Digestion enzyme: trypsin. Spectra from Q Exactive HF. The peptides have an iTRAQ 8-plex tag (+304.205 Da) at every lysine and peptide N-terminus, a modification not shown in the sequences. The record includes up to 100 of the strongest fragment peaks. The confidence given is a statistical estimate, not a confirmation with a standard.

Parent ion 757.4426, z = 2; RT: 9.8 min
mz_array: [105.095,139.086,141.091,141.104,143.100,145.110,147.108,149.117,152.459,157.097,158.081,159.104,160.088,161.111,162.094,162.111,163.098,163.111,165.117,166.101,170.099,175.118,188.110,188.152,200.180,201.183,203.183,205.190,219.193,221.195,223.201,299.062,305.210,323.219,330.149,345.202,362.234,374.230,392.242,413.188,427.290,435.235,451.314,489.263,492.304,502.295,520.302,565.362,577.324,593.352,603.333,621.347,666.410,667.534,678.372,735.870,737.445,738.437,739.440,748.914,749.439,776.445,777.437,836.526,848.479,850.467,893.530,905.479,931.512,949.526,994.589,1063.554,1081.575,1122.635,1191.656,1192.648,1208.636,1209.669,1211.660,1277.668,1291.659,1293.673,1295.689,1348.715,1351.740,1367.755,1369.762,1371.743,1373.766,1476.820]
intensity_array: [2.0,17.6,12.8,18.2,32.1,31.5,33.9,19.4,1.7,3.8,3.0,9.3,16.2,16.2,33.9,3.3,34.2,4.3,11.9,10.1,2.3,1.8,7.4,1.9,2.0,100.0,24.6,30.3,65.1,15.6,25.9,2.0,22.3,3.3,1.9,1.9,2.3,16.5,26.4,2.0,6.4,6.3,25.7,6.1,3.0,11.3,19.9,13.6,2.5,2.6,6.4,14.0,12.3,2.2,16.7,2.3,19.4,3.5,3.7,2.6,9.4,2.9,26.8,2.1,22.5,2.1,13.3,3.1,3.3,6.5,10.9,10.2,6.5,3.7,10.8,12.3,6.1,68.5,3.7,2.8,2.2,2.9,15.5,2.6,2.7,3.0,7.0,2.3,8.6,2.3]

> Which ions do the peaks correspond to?
  451.31 y1+ +K
  565.36 y2+ +N
  666.41 y3+ +T
  737.45 y4+ +A
  836.53 y5+ +V
  893.53 y6+ +G
  994.59 y7+ +T
  1122.64 y8+ +Q
  392.24 b1+ +S
  520.30 b2+ +Q
  621.35 b3+ +T
  678.37 b4+ +G
  777.44 b5+ +V
  848.48 b6+ +A
  949.53 b7+ +T
  1063.55 b8+ +N
  502.30 b2-H2O+
  603.33 b3-H2O+
  931.51 b7-H2O+
  492.30 a2+
  593.35 a3+
  749.44 a5+
  305.21 cleaved tag

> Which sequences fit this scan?
SQTGVATNK
Estimated probability: 0.99

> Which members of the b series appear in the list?
b1, b2, b3, b4, b5, b6, b7 and b8.

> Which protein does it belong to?
Adenylyl cyclase-associated protein (A0A3Q1FKT3), residues 272 to 280; the same sequence is also encoded elsewhere (other genes: 1).